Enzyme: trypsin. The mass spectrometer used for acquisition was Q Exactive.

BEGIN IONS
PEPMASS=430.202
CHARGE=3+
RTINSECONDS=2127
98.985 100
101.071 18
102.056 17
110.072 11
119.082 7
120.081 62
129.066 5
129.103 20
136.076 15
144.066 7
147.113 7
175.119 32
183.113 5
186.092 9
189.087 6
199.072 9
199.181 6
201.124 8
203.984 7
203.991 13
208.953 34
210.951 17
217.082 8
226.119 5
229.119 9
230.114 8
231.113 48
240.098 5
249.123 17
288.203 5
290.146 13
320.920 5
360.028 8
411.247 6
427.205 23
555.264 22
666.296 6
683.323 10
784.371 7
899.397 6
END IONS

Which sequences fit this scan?
EFLDTQQHDR, probability 0.99

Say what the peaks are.
imm(F) at 120.08; y1 at 175.12; y3 at 427.21; y4 at 555.26; imm(Q) at 101.07; a2 at 249.12; a1 at 102.06; y2 at 290.15; imm(H) at 110.07; y5 at 683.32; y6 at 784.37; y5-NH3 at 666.30; y7 at 899.40

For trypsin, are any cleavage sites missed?
Missed cleavages: none.

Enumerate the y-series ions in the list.
y1, y2, y3, y4, y5, y6 and y7.